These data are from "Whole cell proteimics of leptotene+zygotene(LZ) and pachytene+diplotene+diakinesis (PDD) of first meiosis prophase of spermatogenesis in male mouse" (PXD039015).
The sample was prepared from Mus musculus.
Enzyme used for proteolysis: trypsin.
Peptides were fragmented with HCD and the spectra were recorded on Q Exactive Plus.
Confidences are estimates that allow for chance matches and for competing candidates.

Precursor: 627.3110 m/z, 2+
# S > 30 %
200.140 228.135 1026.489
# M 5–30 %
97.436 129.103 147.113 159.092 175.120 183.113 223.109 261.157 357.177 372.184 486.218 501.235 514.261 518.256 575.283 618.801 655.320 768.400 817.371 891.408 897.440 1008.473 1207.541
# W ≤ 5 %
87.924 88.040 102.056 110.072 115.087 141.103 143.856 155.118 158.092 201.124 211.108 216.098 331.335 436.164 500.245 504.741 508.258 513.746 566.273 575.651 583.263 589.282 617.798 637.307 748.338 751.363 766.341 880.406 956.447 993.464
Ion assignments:
147.113 → y(1)+ +K
261.157 → y(2)+ +N
518.256 → y(4)+ +QE
655.320 → y(5)+ +H
768.400 → y(6)+ +L
897.440 → y(7)+ +E
1026.489 → y(8)+ +E
513.746 → y(8)++
228.135 → b(2)+ +NI
357.177 → b(3)+ +E
486.218 → b(4)+ +E
993.464 → b(8)+
129.103 → y(1)-H2O+
372.184 → y(3)-H2O+
500.245 → y(4)-H2O+
501.235 → y(4)-NH3+
637.307 → y(5)-H2O+
751.363 → y(6)-NH3+
880.406 → y(7)-NH3+
1008.473 → y(8)-H2O+
504.741 → y(8)-H2O++
211.108 → b(2)-NH3+
200.140 → a(2)+
618.801 → p-NH3++
102.056 → immonium E
110.072 → immonium H
Possible identities:
1. NIEELHQENK (99%)
PTMs: none
Formula: C52H84N16O20
Calculated monoisotopic mass: 1252.6048 Da
Bond coverage: 7 of 9
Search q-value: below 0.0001
Taxon: Mus musculus
Precursor neutral mass: 1252.607 Da